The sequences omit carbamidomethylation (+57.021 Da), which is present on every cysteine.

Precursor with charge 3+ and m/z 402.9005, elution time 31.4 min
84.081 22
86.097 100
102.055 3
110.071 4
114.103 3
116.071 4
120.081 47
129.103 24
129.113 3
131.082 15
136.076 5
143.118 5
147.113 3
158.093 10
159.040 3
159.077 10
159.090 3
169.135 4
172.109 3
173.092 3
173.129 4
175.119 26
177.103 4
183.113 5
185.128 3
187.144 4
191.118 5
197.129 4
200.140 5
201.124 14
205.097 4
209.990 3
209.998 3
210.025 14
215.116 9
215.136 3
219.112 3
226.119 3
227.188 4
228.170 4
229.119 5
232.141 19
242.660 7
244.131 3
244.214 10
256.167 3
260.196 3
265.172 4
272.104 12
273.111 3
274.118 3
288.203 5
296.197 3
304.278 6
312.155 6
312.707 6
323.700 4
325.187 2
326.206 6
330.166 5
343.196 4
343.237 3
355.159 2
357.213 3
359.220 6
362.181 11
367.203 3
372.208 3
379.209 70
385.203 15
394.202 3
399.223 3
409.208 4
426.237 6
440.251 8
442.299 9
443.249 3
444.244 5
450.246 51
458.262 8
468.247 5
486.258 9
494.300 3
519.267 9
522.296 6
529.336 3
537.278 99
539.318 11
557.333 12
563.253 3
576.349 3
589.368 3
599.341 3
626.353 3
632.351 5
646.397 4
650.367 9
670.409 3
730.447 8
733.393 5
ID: VKDLTLSAFGR, firm, 98%
Mods: none; Formula: C54H91N15O16; Error: +2.4 ppm; From protein: Adenosylhomocysteinase (TGGT1_225050, S7UW44); Residues: 118-128; Species: Toxoplasma gondii
Matched peaks: 84.081 [immonium K-NH3], 86.097 [immonium L/I], 120.081 [immonium F], 129.113 [immonium R], 131.082 [SA-CO internal], 158.093 [y1-NH3], 159.077 [SA internal], 173.129 [LS-CO internal], 175.119 [y1], 177.103 [FG-CO internal], 183.113 [LS-H2O internal], 191.118 [AF-CO internal], 201.124 [LS internal], 205.097 [FG internal], 215.116 [y2-NH3], 219.112 [AF internal], 228.170 [b2], 229.119 [DL internal], 232.141 [y2], 244.131 [KD internal], 312.155 [DLT-H2O internal], 325.187 [b3-H2O], 330.166 [DLT internal], 343.196 [b3], 357.213 [KDL internal], 362.181 [y3-NH3], 367.203 [y7-H2O++], 379.209 [y3], 443.249 [DLTL internal], 450.246 [y4], 458.262 [KDLT internal], 519.267 [y5-H2O], 529.336 [a5], 537.278 [y5], 539.318 [b5-H2O], 557.333 [b5], 632.351 [y6-H2O], 650.367 [y6], 670.409 [b6], 733.393 [y7-H2O]

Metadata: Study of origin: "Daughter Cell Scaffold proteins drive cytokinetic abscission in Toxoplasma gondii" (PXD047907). The origin of the sample is Toxoplasma gondii GT1. Experimental condition: material: tachyzoites. Protein cleavage by trypsin. Measurements were performed with Q Exactive as the instrument.